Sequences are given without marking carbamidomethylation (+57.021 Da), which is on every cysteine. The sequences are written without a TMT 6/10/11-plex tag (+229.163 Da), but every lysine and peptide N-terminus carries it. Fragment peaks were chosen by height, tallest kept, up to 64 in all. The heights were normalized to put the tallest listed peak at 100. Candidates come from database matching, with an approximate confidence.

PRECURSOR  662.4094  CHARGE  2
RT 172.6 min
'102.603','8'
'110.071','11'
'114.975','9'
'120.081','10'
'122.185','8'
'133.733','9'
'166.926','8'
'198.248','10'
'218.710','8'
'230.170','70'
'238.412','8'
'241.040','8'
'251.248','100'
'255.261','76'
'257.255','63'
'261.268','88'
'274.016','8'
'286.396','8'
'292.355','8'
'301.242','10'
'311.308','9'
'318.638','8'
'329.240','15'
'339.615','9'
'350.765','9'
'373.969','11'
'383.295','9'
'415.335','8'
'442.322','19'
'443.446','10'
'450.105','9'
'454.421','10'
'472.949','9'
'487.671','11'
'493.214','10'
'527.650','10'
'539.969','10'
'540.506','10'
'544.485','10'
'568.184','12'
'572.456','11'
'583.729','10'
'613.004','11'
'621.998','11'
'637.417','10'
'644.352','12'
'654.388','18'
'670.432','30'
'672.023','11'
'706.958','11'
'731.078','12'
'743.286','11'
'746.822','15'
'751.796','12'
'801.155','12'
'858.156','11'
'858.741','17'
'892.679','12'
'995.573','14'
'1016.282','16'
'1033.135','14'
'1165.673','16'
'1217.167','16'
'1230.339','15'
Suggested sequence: VLIDFMK, probability 60%; else none of these, probability 40%
Precursor neutral mass: 1322.804 Da
Identified fragments: 120.081 [F immonium] | 230.170 [intact tag] | 301.242 [a1] | 329.240 [b1] | 442.322 [b2] | 654.388 [y3] | 670.432 [b4] | 995.573 [y6]

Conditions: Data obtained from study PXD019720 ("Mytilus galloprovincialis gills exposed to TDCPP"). This one is from Mytilus galloprovincialis. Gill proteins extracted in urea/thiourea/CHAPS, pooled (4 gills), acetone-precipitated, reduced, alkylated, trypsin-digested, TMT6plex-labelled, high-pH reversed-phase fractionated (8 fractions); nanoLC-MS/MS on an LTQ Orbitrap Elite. Recorded for this sample: run type: fraction series; material: gills; mixed conditions: control, solvent control (acetone) and TDCPP 10 µg/L at 7 and 28 days; extract: high pH reversed-phase peptide fraction; fraction: fraction 7. Digest: trypsin. Tandem mass spectra were obtained on LTQ Orbitrap Elite.